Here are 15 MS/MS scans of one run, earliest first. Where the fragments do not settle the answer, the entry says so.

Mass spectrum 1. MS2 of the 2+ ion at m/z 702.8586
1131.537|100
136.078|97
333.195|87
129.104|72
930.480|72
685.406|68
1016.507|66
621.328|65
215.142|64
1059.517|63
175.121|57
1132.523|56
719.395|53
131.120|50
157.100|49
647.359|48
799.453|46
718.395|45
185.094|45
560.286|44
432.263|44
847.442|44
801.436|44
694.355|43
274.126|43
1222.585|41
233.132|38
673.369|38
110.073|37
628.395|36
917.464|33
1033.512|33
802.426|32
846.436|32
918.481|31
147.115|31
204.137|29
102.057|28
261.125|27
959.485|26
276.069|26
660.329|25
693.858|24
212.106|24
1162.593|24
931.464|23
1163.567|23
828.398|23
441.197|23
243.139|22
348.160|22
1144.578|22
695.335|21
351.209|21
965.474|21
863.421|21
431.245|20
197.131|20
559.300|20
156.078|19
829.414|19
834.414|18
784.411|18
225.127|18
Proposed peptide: YPNIDKDHAFGK, 99%
Bond coverage: 8 of 11
Taxon: Homo sapiens
Peak labels: 136.08 (Imm-Y) | 333.20 (y3-H2O) | 129.10 (y1-H2O) | 621.33 (y11++) | 694.36 (precursor-NH3++) | 233.13 (a2) | 110.07 (Imm-H) | 917.46 (y8) | 802.43 (y7) | 147.12 (y1) | 204.14 (y2) | 261.13 (b2) | 693.86 (precursor-H2O++) | 828.40 (b7-H2O) | 1144.58 (y10) | 351.21 (y3) | 965.47 (b8-H2O) | 559.30 (y5) | 784.41 (y7-H2O)

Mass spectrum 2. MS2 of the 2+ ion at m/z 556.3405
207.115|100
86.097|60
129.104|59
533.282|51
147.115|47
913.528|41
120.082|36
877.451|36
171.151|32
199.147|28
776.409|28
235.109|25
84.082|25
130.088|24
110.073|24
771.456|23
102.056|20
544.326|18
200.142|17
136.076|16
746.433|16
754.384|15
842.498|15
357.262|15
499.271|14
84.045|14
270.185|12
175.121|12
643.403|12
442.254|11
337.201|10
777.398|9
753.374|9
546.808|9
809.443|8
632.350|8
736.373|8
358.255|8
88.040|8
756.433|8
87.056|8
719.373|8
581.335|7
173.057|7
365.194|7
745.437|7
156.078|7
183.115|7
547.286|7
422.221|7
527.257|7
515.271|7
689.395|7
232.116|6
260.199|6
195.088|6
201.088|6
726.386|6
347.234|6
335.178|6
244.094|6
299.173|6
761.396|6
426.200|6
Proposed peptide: VVAAGAVGLAQR, 80%
Peak labels: 86.10 (Imm-L/I) | 913.53 (y10) | 171.15 (a2) | 199.15 (b2) | 771.46 (y8) | 544.33 (y5) | 842.50 (y9) | 84.05 (Imm-Q-NH3) | 270.19 (b3) | 175.12 (y1) | 643.40 (y6) | 299.17 (int VAAG)

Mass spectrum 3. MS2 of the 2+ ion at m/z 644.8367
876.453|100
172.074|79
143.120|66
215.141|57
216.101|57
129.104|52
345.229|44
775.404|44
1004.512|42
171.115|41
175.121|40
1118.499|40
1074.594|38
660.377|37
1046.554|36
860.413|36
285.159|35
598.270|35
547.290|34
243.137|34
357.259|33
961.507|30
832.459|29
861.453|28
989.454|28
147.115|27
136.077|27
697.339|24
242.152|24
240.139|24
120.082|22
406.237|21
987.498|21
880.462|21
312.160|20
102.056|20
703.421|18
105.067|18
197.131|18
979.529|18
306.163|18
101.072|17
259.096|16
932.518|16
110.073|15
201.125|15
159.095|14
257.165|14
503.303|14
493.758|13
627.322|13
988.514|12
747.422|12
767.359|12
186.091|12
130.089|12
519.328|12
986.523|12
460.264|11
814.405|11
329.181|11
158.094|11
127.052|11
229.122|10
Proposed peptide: GNLQTDLSDGLR, 99%
Bond coverage: 8 of 11
Taxon: Homo sapiens
Peak labels: 876.45 (y8) | 172.07 (b2) | 345.23 (y3) | 775.40 (y7) | 1004.51 (y9) | 175.12 (y1) | 660.38 (y6) | 285.16 (b3) | 547.29 (y5) | 101.07 (Imm-Q) | 257.17 (a3) | 493.76 (y9-H2O++) | 158.09 (y1-NH3)

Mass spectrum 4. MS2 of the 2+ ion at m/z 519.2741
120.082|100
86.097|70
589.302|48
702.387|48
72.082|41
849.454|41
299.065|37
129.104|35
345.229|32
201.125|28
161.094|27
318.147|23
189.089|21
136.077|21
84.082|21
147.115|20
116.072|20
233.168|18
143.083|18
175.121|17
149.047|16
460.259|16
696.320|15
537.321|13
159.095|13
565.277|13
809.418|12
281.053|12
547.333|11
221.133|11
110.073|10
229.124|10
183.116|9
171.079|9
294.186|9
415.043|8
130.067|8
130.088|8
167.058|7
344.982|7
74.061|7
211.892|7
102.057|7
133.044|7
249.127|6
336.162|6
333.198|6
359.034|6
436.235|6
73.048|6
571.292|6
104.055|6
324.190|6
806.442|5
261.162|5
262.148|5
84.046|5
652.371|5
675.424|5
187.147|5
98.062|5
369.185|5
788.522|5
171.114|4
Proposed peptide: STFLEDGIR, 99%
Bond coverage: 6 of 8
Taxon: Homo sapiens
Peak labels: 120.08 (Imm-F) | 86.10 (Imm-L/I) | 589.30 (y5) | 702.39 (y6) | 849.45 (y7) | 345.23 (y3) | 161.09 (a2) | 318.15 (b3-H2O) | 189.09 (b2) | 233.17 (int FL-CO) | 175.12 (y1) | 460.26 (y4) | 221.13 (int TF-CO) | 171.08 (b2-H2O) | 74.06 (Imm-T) | 102.06 (Imm-E) | 249.13 (int TF) | 336.16 (b3) | 571.29 (y5-H2O) | 261.16 (int FL) | 84.05 (Imm-E-H2O) | 171.11 (int GI)

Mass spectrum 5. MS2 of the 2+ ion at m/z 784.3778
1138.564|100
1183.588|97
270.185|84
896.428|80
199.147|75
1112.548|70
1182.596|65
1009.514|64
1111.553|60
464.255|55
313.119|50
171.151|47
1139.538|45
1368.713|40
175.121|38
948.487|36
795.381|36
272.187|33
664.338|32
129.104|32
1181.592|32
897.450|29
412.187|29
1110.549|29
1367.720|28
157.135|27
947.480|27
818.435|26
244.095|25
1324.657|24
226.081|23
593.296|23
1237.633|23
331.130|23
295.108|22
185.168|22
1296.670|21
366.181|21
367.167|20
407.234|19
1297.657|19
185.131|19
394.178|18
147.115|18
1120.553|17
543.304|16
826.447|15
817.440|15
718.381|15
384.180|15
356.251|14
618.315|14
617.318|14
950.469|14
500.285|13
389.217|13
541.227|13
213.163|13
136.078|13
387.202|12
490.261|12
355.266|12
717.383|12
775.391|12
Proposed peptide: ENSVELTMAEGPYK, 99%
Bond coverage: 11 of 13
Taxon: Homo sapiens
Peak labels: 1138.56 (y10) | 896.43 (y8) | 1009.51 (y9) | 464.26 (y4) | 313.12 (b3-H2O) | 795.38 (y7) | 664.34 (y6) | 129.10 (y1-H2O) | 412.19 (b4-H2O) | 244.10 (b2) | 1324.66 (y12) | 226.08 (b2-H2O) | 593.30 (y5) | 1237.63 (y11) | 331.13 (b3) | 407.23 (y3) | 147.12 (y1) | 1120.55 (y10-H2O) | 541.23 (b5-H2O) | 136.08 (Imm-Y)

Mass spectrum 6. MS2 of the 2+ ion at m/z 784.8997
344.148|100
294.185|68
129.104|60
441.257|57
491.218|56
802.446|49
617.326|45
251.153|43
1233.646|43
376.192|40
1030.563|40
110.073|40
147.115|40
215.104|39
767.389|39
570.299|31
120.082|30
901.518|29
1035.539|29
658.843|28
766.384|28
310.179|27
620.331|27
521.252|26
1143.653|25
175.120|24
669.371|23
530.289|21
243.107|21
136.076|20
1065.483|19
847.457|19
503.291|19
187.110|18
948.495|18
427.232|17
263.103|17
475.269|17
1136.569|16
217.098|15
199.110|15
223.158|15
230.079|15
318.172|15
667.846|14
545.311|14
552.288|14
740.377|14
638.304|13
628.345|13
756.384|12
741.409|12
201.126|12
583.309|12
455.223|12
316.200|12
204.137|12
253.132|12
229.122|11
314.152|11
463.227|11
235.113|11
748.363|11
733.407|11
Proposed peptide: FSTPTSTNIVSVC[+57.0215]R, 99%
Bond coverage: 10 of 13
Taxon: Homo sapiens
Peak labels: 617.33 (y11++) | 1233.65 (y11) | 120.08 (Imm-F) | 1035.54 (y9) | 658.84 (y12-H2O++) | 620.33 (y5) | 521.25 (y4) | 175.12 (y1) | 847.46 (y7) | 948.50 (y8) | 1136.57 (y10) | 217.10 (b2-H2O) | 667.85 (y12++) | 235.11 (b2) | 733.41 (y6)

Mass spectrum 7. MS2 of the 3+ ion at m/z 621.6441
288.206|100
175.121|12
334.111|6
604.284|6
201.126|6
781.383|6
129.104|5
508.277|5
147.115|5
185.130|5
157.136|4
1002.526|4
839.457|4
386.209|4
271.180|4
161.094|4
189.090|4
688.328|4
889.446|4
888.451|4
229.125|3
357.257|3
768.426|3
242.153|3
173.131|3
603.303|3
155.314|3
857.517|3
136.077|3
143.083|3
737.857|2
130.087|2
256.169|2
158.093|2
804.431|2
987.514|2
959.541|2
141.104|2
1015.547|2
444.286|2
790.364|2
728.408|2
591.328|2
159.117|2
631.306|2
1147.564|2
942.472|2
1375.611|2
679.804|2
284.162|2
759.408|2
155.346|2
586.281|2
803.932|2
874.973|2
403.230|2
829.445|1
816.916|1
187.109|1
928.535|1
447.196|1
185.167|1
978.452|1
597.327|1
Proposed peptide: TSISVNNC[+57.0215]VC[+57.0215]HFSPLK, 90%
Bond coverage: 12 of 15
Taxon: Homo sapiens
Peak labels: 781.38 (y13++) | 129.10 (y1-H2O) | 147.12 (y1) | 161.09 (a2) | 189.09 (b2) | 688.33 (y11++) | 889.45 (y7 M+1) | 888.45 (y7) | 357.26 (y3) | 737.86 (y12++) | 130.09 (y1-NH3) | 987.51 (y8) | 444.29 (y4) | 728.41 (y6) | 631.31 (y10++) | 1147.56 (y9) | 1375.61 (y11) | 679.80 (y11-NH3++) | 284.16 (b3-H2O)

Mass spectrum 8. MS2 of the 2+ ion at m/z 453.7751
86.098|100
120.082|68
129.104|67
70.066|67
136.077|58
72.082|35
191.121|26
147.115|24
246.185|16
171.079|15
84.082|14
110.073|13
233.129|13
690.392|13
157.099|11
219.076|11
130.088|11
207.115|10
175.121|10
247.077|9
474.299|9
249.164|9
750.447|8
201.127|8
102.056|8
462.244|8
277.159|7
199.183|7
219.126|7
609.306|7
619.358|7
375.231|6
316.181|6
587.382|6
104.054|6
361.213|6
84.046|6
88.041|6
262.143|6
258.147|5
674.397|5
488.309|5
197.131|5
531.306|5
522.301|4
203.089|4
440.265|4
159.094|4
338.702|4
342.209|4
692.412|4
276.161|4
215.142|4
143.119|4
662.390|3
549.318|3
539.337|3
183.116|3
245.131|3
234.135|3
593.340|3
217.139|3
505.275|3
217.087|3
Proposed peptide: GVYLIDVK, 90%
Bond coverage: 6 of 7
Taxon: Homo sapiens
Peak labels: 86.10 (Imm-L/I) | 129.10 (a2) | 136.08 (Imm-Y) | 72.08 (Imm-V) | 147.12 (y1) | 246.19 (y2) | 84.08 (Imm-K-NH3) | 157.10 (b2) | 130.09 (y1-NH3) | 474.30 (y4) | 249.16 (int YL-CO) | 750.45 (y6) | 277.16 (int YL) | 587.38 (y5) | 361.21 (y3) | 88.04 (Imm-D) | 342.21 (int LID) | 505.28 (int YLID)

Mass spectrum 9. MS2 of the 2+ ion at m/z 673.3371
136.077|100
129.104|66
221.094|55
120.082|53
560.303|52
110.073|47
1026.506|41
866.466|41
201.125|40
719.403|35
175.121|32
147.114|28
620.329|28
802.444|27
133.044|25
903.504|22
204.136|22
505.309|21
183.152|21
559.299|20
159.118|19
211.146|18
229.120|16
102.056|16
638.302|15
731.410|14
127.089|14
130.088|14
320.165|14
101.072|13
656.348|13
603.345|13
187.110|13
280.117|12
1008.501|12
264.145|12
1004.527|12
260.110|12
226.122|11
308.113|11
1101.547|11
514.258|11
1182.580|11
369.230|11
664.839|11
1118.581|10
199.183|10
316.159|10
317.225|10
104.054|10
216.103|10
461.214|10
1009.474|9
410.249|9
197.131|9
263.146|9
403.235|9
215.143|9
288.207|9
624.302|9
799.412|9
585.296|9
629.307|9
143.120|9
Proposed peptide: YGVC[+57.0215]FVDTSLGK, 99%
Bond coverage: 10 of 11
Taxon: Homo sapiens
Peak labels: 136.08 (Imm-Y) | 129.10 (y1-H2O) | 221.09 (b2) | 120.08 (Imm-F) | 1026.51 (y9) | 866.47 (y8) | 719.40 (y7) | 147.11 (y1) | 620.33 (y6) | 133.04 (Imm-C(cam)) | 204.14 (y2) | 505.31 (y5) | 130.09 (y1-NH3) | 320.17 (b3) | 187.11 (y2-NH3) | 1008.50 (y9-H2O) | 1182.58 (y11) | 317.23 (y3) | 1009.47 (y9-NH3)

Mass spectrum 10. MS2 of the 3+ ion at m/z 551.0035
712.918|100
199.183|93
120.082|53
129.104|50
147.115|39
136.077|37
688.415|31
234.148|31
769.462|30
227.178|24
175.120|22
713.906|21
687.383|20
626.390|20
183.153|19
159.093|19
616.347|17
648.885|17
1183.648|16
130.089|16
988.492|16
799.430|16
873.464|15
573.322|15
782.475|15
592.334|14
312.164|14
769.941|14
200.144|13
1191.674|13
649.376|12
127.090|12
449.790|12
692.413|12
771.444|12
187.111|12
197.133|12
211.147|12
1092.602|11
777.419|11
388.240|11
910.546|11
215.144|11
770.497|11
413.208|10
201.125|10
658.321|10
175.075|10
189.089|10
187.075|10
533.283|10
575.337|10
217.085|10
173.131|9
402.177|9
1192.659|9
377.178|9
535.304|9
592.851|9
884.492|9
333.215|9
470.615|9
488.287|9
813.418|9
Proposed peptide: LLGALC[+57.0215]LQRPPVVSK, 99%
Bond coverage: 10 of 14
Taxon: Homo sapiens
Peak labels: 712.92 (y13++) | 199.18 (a2) | 129.10 (y1-H2O) | 147.12 (y1) | 234.15 (y2) | 769.46 (y14++) | 227.18 (b2) | 626.39 (y6) | 648.89 (y11++) | 1183.65 (y10) | 130.09 (y1-NH3) | 782.48 (y7) | 592.33 (y10++) | 910.55 (y8) | 333.22 (y3)

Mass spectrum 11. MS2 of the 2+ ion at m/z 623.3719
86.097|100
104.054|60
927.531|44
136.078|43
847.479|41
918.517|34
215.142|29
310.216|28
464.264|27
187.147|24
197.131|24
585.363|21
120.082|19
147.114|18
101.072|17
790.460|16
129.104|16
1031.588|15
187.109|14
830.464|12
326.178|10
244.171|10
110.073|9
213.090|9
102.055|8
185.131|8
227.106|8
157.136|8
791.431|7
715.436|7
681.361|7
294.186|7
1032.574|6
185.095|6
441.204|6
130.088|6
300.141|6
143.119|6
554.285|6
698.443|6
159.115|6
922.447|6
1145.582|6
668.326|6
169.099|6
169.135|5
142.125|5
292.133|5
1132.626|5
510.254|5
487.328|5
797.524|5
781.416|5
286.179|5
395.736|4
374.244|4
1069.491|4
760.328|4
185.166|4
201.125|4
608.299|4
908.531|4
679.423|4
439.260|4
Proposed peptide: ITLAGPTNAIFK, 99%
Bond coverage: 6 of 11
Taxon: Homo sapiens
Peak labels: 86.10 (Imm-L/I) | 847.48 (y8) | 918.52 (y9) | 215.14 (b2) | 310.22 (b3-H2O) | 187.15 (a2) | 197.13 (b2-H2O) | 120.08 (Imm-F) | 147.11 (y1) | 790.46 (y7) | 129.10 (y1-H2O) | 1031.59 (y10) | 830.46 (y8-NH3) | 185.13 (int LA) | 157.14 (int LA-CO) | 294.19 (y2) | 130.09 (y1-NH3) | 286.18 (int TLA) | 395.74 (y7++)

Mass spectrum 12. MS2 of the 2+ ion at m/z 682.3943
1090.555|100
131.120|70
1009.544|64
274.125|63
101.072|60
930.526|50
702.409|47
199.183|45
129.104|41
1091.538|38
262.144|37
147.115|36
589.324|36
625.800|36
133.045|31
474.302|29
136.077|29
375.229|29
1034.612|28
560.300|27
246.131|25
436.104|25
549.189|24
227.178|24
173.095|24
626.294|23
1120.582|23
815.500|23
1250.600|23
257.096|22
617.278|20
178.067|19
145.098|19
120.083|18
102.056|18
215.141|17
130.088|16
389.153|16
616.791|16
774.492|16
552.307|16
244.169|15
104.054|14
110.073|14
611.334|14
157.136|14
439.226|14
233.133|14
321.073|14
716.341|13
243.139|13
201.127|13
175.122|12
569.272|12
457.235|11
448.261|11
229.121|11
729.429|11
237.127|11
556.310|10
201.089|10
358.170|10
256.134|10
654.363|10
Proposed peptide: LLQPFNVLYEK, 99%
Bond coverage: 5 of 10
Taxon: Homo sapiens
Peak labels: 1009.54 (y8) | 101.07 (Imm-Q) | 199.18 (a2) | 129.10 (y1-H2O) | 147.12 (y1) | 136.08 (Imm-Y) | 560.30 (y9-H2O++) | 227.18 (b2) | 1120.58 (y9-NH3) | 120.08 (Imm-F) | 102.06 (Imm-E) | 130.09 (y1-NH3) | 552.31 (y4) | 439.23 (y3)

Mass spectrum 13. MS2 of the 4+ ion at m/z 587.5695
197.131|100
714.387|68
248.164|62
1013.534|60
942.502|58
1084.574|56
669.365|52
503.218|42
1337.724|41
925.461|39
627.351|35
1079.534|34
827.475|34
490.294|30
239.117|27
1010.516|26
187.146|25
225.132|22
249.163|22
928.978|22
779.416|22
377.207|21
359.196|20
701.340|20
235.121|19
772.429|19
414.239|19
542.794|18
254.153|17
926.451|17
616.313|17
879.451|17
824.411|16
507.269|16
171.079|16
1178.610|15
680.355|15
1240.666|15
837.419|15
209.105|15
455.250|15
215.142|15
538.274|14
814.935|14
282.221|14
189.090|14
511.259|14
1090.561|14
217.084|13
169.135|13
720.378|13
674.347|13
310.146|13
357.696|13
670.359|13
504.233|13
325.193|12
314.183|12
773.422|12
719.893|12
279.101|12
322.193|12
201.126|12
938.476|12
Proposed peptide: LTLYD[-18.0106]IAHTPGVAADLSHIETK, 40% or LTLYDIAHT[-18.0106]PGVAADLSHIETK, 35%
Too few site-determining ions to place the modification firmly.
Peak labels, assuming the first: 197.13 (b2-H2O) | 714.39 (y6) | 248.16 (y2) | 1013.53 (y9) | 942.50 (y8) | 1084.57 (y10) | 669.37 (y13++) | 1337.72 (y13) | 925.46 (y8-NH3) | 627.35 (y5) | 827.48 (y7) | 490.29 (y4) | 239.12 (int HT) | 1010.52 (y19++) | 187.15 (a2) | 928.98 (y18++) | 779.42 (y15-H2O++) | 377.21 (y3) | 359.20 (y3-H2O) | 772.43 (b7) | 414.24 (y7++) | 542.79 (y10++) | 254.15 (int PGV) | 507.27 (y9++) | 1240.67 (y12) | 209.11 (int AH) | 455.25 (b8++) | 215.14 (b2) | 814.94 (y16-H2O++) | 511.26 (int PGVAAD) | 357.70 (y6++) | 325.19 (int PGVA) | 314.18 (y5++) | 719.89 (y14++) | 322.19 (int IAH) | 201.13 (int LS)

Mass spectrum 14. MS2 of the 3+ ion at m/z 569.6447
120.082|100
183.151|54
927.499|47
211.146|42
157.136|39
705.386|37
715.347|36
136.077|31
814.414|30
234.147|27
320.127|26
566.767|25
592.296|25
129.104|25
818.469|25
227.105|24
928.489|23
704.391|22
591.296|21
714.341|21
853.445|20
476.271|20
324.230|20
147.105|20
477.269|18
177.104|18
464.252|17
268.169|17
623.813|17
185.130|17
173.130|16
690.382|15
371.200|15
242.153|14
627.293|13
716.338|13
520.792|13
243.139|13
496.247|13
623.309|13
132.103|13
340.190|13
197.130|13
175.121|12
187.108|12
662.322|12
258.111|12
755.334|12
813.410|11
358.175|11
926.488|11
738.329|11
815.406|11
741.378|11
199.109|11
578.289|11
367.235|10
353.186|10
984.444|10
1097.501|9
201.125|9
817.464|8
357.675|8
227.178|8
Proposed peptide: EQIIQEIYSQIQSK, 70%
Peak labels: 136.08 (Imm-Y) | 234.15 (y2) | 129.10 (y1-H2O) | 853.45 (y7) | 690.38 (y6) | 371.20 (b3) | 258.11 (b2) | 741.38 (b6) | 353.19 (b3-H2O)

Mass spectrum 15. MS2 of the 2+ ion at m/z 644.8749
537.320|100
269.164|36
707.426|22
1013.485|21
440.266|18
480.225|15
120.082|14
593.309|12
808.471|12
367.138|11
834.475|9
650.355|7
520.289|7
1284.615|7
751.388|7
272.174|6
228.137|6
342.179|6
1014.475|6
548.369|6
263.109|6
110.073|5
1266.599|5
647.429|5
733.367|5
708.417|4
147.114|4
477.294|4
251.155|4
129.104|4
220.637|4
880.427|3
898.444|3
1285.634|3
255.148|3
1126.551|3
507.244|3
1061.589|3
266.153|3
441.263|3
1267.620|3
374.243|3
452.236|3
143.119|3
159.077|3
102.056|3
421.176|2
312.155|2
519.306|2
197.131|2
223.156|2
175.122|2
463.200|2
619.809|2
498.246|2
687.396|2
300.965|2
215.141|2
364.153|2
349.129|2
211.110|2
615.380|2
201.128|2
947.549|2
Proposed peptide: INNIFELAGLGK, 75%
Peak labels: 120.08 (Imm-F) | 834.48 (y8) | 228.14 (b2) | 342.18 (b3) | 147.11 (y1) | 129.10 (y1-H2O) | 1061.59 (y10) | 374.24 (y4) | 102.06 (Imm-E) | 687.40 (y7) | 211.11 (b2-NH3) | 947.55 (y9)

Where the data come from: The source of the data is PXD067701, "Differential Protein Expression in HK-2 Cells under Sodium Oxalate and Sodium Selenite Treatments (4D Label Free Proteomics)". The sample under study is from Homo sapiens. Human proximal tubular HK-2 cells were exposed to sodium oxalate (with sodium selenite also studied) to investigate oxalate-induced injury and ferroptosis by label-free proteomics. These runs hold untreated HK-2 cells and sodium oxalate-treated cells, three replicates each. Experimental condition: strain: HK-2; material: cells. enzyme=trypsin. Recorded with HCD fragmentation (instrument: Q Exactive).